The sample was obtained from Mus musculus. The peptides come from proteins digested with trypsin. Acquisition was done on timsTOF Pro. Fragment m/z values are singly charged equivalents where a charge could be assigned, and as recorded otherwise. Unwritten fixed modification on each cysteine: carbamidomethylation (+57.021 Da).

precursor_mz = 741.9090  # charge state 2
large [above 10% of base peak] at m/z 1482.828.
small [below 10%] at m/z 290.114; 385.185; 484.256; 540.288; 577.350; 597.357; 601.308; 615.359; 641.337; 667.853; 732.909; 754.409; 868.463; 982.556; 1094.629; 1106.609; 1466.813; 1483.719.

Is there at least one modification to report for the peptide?
None to report.

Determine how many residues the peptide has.
13 residues long.

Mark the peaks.
m/z 540.288: y4+
m/z 641.337: y5+
m/z 754.409: y6+
m/z 868.463: y7+
m/z 1094.629: y9+
m/z 597.357: y10++
m/z 290.114: b3+
m/z 615.359: b6+
m/z 484.256: b5-H2O+
m/z 732.909: parent-H2O++

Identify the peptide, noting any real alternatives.
* GTMVLINLTDLHR | firm, 99%

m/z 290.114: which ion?
At m/z 290.114: b3+, corresponding to the first 3 residues (GTM), charge 1+.

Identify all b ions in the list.
b3 and b6.

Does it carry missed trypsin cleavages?
Missed cleavages: none.

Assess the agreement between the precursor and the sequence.
The calculated m/z equals 741.9085; accordingly, the error equals +0.7 ppm.